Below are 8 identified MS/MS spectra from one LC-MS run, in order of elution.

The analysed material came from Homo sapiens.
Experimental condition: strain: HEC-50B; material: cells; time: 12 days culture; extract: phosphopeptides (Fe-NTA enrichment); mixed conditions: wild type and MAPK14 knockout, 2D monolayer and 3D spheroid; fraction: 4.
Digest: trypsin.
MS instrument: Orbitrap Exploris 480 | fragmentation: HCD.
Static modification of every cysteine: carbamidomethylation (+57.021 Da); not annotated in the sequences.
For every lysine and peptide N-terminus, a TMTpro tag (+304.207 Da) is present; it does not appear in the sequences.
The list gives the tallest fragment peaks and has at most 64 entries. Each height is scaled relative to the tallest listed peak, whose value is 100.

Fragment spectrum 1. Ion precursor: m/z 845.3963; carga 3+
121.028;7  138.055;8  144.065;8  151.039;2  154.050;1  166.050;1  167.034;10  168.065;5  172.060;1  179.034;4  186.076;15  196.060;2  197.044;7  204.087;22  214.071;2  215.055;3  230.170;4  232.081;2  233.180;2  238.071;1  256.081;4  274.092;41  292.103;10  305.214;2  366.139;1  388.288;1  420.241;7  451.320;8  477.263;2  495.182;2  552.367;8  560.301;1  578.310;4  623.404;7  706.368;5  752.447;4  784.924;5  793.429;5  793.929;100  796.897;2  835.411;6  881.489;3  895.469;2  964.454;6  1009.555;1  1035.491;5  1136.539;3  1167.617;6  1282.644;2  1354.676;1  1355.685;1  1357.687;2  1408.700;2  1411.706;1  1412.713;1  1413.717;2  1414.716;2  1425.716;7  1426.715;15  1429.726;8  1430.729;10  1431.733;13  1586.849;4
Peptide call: DGTQEEATK with O-linked sugar of composition HexNAc1Hex1NeuAc2 (+947.323 Da); the site is not settled (prob. 90%)
Ion assignments:
m/z 793.929: Y0++
m/z 274.092: oxonium NeuAc-H2O
m/z 204.087: oxonium HexNAc
m/z 186.076: oxonium HexNAc-H2O
m/z 292.103: oxonium NeuAc
m/z 552.367: y2
m/z 138.055: oxonium HexNAc fragment
m/z 451.320: y1
m/z 144.065: oxonium HexNAc fragment
m/z 420.241: b1
m/z 623.404: y3
m/z 964.454: b6
m/z 835.411: b5
m/z 1167.617: y8
m/z 706.368: b4
m/z 1035.491: b7
m/z 168.065: oxonium HexNAc-2H2O
m/z 578.310: b3
m/z 1586.849: Y0
m/z 752.447: y4
m/z 1136.539: b8
m/z 881.489: y5
m/z 305.214: cleaved tag
m/z 895.469: Y1++
m/z 477.263: b2
m/z 1009.555: y6
m/z 366.139: oxonium HexHexNAc
m/z 560.301: b3-H2O

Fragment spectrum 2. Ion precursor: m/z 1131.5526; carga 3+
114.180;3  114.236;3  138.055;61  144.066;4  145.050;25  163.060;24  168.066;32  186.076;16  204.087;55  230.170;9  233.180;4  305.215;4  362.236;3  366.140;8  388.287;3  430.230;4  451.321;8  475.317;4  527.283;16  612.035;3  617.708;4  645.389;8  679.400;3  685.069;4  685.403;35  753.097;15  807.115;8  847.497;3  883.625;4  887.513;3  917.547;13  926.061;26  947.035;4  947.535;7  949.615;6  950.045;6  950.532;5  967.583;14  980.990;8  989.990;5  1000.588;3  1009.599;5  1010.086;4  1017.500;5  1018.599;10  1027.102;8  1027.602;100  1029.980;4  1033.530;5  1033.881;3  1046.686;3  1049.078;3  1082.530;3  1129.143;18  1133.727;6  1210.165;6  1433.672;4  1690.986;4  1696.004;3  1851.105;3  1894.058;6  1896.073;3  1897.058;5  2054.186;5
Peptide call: GIN(HexNAc2Hex7)ESYKK picked at isotope +1 (prob. 90%)
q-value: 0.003
Protein: Palmitoyl-protein thioesterase 1 (PPT1, P50897)
Ion assignments:
m/z 1027.602: Y1++
m/z 138.055: oxonium HexNAc fragment
m/z 204.087: oxonium HexNAc
m/z 685.403: Y1+++
m/z 168.066: oxonium HexNAc-2H2O
m/z 926.061: Y0++
m/z 1129.143: Y2++
m/z 186.076: oxonium HexNAc-H2O
m/z 753.097: Y2+++
m/z 451.321: y1
m/z 366.140: oxonium HexHexNAc
m/z 807.115: Y3+++
m/z 1210.165: Y3++
m/z 1133.727: y4
m/z 2054.186: Y1
m/z 144.066: oxonium HexNAc fragment
m/z 305.215: cleaved tag
m/z 617.708: Y0+++
m/z 475.317: b2
m/z 883.625: y2
m/z 1851.105: Y0
m/z 362.236: b1
m/z 1046.686: y3

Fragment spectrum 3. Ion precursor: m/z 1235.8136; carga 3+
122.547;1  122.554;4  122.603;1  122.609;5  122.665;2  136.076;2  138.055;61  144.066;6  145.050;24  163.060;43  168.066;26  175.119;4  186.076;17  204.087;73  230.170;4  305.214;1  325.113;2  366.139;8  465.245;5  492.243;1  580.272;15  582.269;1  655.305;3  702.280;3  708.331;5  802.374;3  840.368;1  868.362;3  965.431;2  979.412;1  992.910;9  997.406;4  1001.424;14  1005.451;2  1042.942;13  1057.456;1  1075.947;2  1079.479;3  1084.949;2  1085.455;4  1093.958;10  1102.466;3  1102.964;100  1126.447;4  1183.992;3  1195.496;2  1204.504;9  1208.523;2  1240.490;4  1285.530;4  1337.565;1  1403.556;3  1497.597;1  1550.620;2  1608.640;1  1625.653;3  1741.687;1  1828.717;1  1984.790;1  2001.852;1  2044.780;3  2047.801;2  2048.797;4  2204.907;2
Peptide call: CDQCEENYFYN(HexNAc2Hex8)R picked at isotope +1 (prob. 90%)
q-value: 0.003
Protein: Laminin subunit gamma-1 (LAMC1, P11047)
Ion assignments:
m/z 1102.964: Y1++
m/z 204.087: oxonium HexNAc
m/z 138.055: oxonium HexNAc fragment
m/z 168.066: oxonium HexNAc-2H2O
m/z 186.076: oxonium HexNAc-H2O
m/z 580.272: b2
m/z 1001.424: Y0++
m/z 1204.504: Y2++
m/z 366.139: oxonium HexHexNAc
m/z 144.066: oxonium HexNAc fragment
m/z 708.331: b3
m/z 465.245: b1
m/z 1126.447: b6
m/z 175.119: y1
m/z 1240.490: b7
m/z 997.406: b5
m/z 1285.530: Y3++
m/z 868.362: b4
m/z 1403.556: b8
m/z 1550.620: b9
m/z 2204.907: Y1
m/z 136.076: Y immonium
m/z 1005.451: y7
m/z 305.214: cleaved tag
m/z 582.269: y4-NH3
m/z 840.368: a4
m/z 2001.852: Y0

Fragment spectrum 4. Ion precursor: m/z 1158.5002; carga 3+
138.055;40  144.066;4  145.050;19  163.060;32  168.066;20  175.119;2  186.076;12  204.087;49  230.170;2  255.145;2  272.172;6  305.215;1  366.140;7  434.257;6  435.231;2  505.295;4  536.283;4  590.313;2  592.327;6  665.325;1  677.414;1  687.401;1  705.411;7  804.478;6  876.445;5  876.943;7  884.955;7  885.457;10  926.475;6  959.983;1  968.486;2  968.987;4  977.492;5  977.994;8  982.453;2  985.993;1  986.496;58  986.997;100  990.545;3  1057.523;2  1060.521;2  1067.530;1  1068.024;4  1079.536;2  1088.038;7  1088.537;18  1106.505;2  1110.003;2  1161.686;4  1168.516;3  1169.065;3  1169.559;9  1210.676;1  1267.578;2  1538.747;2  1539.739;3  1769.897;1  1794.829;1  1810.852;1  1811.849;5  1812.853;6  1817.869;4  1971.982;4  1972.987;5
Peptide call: EASIVGEN(HexNAc2Hex8)ETYPR picked at isotope +2 (prob. 90%)
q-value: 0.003
Protein: Protein sel-1 homolog 1 (SEL1L, Q9UBV2)
Ion assignments:
m/z 986.997: Y1++ isotope
m/z 986.496: Y1++
m/z 204.087: oxonium HexNAc
m/z 138.055: oxonium HexNAc fragment
m/z 168.066: oxonium HexNAc-2H2O
m/z 1088.537: Y2++ isotope
m/z 186.076: oxonium HexNAc-H2O
m/z 885.457: Y0++ isotope
m/z 1169.559: Y3++ isotope
m/z 1088.038: Y2++
m/z 884.955: Y0++
m/z 705.411: b4
m/z 366.140: oxonium HexHexNAc
m/z 434.257: b1
m/z 272.172: y2
m/z 804.478: b5
m/z 592.327: b3
m/z 1972.987: Y1 isotope
m/z 536.283: y4
m/z 144.066: oxonium HexNAc fragment
m/z 1971.982: Y1
m/z 505.295: b2
m/z 1169.065: Y3++
m/z 990.545: b7
m/z 255.145: y2-NH3
m/z 435.231: y3
m/z 590.313: Y0+++
m/z 175.119: y1
m/z 677.414: a4
m/z 665.325: y5
m/z 305.215: cleaved tag
m/z 687.401: b4-H2O

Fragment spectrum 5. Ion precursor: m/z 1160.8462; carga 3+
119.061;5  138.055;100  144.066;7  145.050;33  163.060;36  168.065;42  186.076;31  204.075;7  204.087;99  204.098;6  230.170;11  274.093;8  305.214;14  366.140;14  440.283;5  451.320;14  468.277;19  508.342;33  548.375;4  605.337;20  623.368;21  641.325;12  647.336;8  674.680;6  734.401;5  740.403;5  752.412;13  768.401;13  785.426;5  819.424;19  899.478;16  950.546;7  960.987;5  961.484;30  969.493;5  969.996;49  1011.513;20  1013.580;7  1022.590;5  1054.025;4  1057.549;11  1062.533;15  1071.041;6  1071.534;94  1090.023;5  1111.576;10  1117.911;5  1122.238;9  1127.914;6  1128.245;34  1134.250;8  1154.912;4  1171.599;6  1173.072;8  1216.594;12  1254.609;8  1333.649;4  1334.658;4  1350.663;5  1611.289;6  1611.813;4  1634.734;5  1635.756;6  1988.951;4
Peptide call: YHYN(HexNAc2Hex7)GTFEDGK picked at isotope +1 (prob. 90%)
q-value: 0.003
Protein: Peptidyl-prolyl cis-trans isomerase FKBP10 (FKBP10, Q96AY3)
Ion assignments:
m/z 138.055: oxonium HexNAc fragment
m/z 204.087: oxonium HexNAc
m/z 1071.534: Y1++
m/z 969.996: Y0++
m/z 168.065: oxonium HexNAc-2H2O
m/z 508.342: y2
m/z 186.076: oxonium HexNAc-H2O
m/z 623.368: y3
m/z 605.337: b2
m/z 468.277: b1
m/z 899.478: y5
m/z 451.320: y1
m/z 366.140: oxonium HexHexNAc
m/z 305.214: cleaved tag
m/z 768.401: b3
m/z 752.412: y4
m/z 1057.549: y7
m/z 1173.072: Y2++
m/z 144.066: oxonium HexNAc fragment
m/z 1171.599: y8
m/z 734.401: y4-H2O
m/z 740.403: a3
m/z 440.283: a1
m/z 1334.658: y9

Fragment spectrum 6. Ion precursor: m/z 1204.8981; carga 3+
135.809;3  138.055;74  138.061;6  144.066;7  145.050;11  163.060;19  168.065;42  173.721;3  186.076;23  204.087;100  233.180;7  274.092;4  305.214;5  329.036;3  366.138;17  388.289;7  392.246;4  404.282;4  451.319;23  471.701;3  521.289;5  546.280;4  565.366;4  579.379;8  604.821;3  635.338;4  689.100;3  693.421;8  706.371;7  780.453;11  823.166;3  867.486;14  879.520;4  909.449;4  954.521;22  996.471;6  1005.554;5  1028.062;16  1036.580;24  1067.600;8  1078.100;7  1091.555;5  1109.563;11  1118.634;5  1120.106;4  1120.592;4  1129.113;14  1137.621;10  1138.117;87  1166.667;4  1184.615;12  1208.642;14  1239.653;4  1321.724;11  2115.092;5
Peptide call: SEN(HexNAc2Hex7)ASLVLSSSNQK (prob. 90%)
Error: +0.9 ppm
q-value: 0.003
Protein: Integrin alpha-1 (ITGA1, P56199)
Ion assignments:
m/z 204.087: oxonium HexNAc
m/z 1138.117: Y1++
m/z 138.055: oxonium HexNAc fragment
m/z 168.065: oxonium HexNAc-2H2O
m/z 1036.580: Y0++
m/z 451.319: y1
m/z 186.076: oxonium HexNAc-H2O
m/z 954.521: y6
m/z 366.138: oxonium HexHexNAc
m/z 867.486: y5
m/z 780.453: y4
m/z 693.421: y3
m/z 1067.600: y7
m/z 579.379: y2
m/z 706.371: b4
m/z 144.066: oxonium HexNAc fragment
m/z 1005.554: b7
m/z 521.289: b2
m/z 305.214: cleaved tag
m/z 1118.634: b8
m/z 1239.653: Y2++
m/z 635.338: b3
m/z 1166.667: y8
m/z 392.246: b1

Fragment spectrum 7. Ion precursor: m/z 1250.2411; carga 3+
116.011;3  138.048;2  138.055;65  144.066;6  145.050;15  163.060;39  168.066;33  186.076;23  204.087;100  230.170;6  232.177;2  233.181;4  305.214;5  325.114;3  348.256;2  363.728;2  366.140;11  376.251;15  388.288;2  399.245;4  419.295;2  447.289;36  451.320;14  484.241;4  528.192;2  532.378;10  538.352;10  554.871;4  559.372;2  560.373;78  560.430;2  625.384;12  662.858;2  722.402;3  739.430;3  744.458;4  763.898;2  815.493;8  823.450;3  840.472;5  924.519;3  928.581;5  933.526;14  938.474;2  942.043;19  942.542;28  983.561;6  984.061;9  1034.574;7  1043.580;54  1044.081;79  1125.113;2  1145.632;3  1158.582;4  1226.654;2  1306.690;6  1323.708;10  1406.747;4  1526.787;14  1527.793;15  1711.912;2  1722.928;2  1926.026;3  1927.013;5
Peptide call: AAIPSALDTN(HexNAc2Hex9)SSK picked at isotope +1 (prob. 90%)
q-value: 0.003
Protein: Galectin-3-binding protein (LGALS3BP, Q08380)
Ion assignments:
m/z 204.087: oxonium HexNAc
m/z 1044.081: Y1++ isotope
m/z 560.373: b3
m/z 138.055: oxonium HexNAc fragment
m/z 1043.580: Y1++
m/z 447.289: b2
m/z 168.066: oxonium HexNAc-2H2O
m/z 942.542: Y0++ isotope
m/z 186.076: oxonium HexNAc-H2O
m/z 942.043: Y0++
m/z 376.251: b1
m/z 451.320: y1
m/z 625.384: y3
m/z 366.140: oxonium HexHexNAc
m/z 532.378: a3
m/z 1323.708: y10
m/z 538.352: y2
m/z 815.493: b6
m/z 1306.690: y10-NH3
m/z 144.066: oxonium HexNAc fragment
m/z 305.214: cleaved tag
m/z 928.581: b7
m/z 840.472: y5
m/z 484.241: internal PSALD
m/z 744.458: b5
m/z 739.430: y4
m/z 823.450: y5-NH3
m/z 722.402: y4-NH3
m/z 938.474: y6-NH3
m/z 419.295: a2
m/z 528.192: oxonium Hex2HexNAc
m/z 1226.654: y9
m/z 348.256: a1

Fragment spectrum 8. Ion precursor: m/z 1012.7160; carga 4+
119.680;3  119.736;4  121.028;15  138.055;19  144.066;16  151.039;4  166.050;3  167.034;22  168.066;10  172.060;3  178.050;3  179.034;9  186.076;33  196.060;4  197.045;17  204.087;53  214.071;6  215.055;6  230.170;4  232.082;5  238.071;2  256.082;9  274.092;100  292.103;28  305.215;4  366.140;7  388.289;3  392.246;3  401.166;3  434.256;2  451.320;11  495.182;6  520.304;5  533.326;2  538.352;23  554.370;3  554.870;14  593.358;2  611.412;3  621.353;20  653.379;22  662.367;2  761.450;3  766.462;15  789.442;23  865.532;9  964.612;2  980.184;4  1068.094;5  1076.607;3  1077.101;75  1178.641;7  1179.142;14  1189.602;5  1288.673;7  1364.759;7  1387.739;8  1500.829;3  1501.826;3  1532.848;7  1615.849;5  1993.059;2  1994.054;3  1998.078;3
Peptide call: SQTPAPSSEVVLDSK with O-linked sugar of composition HexNAc2Hex2NeuAc4 (+1894.646 Da) (unlocalised) (prob. 90%)
Ion assignments:
m/z 274.092: oxonium NeuAc-H2O
m/z 1077.101: Y0++
m/z 204.087: oxonium HexNAc
m/z 186.076: oxonium HexNAc-H2O
m/z 292.103: oxonium NeuAc
m/z 538.352: y2
m/z 789.442: b5
m/z 653.379: y3
m/z 621.353: b3
m/z 138.055: oxonium HexNAc fragment
m/z 144.066: oxonium HexNAc fragment
m/z 766.462: y4
m/z 1179.142: Y1++ isotope
m/z 451.320: y1
m/z 168.066: oxonium HexNAc-2H2O
m/z 865.532: y5
m/z 1387.739: b11
m/z 1178.641: Y1++
m/z 1364.759: y10
m/z 1532.848: y12
m/z 1288.673: b10
m/z 366.140: oxonium HexHexNAc
m/z 1189.602: b9
m/z 1615.849: b13
m/z 520.304: b2
m/z 305.215: cleaved tag
m/z 1076.607: y7-NH3
m/z 1501.826: b12 isotope
m/z 392.246: b1
m/z 1500.829: b12
m/z 761.450: a5
m/z 401.166: internal PSSE
m/z 593.358: a3